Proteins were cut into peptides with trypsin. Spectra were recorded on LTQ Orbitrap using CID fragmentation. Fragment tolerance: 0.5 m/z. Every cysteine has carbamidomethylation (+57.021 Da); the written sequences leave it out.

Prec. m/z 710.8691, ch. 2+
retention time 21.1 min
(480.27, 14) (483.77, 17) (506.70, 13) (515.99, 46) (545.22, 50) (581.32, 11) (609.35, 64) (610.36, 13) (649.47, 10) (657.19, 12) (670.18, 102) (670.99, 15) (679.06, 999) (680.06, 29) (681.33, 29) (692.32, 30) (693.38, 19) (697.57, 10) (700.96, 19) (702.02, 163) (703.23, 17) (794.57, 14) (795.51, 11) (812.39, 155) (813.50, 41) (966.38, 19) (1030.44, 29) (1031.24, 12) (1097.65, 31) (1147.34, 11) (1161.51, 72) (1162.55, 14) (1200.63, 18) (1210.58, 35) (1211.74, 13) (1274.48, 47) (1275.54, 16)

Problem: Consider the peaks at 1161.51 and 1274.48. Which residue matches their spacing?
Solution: A gap of 112.97 fits leucine or isoleucine (L/I), residue mass 113.08.

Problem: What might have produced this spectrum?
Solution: RPITSAADM(ox)AMLK
Chance of being right: 95%
Alternative assignments: none

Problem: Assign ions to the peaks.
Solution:
  812.39 b8
  1030.44 b10
  1161.51 b11
  1274.48 b12
  702.02 prec-H2O^2
  813.50 b8+i
  1162.55 b11+i
  1275.54 b12+i

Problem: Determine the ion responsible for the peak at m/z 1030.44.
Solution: The peak at m/z 1030.44 belongs to b10, i.e. the first 10 residues (RPITSAADMA), charge 1+.

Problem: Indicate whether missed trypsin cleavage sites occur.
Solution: Zero missed sites.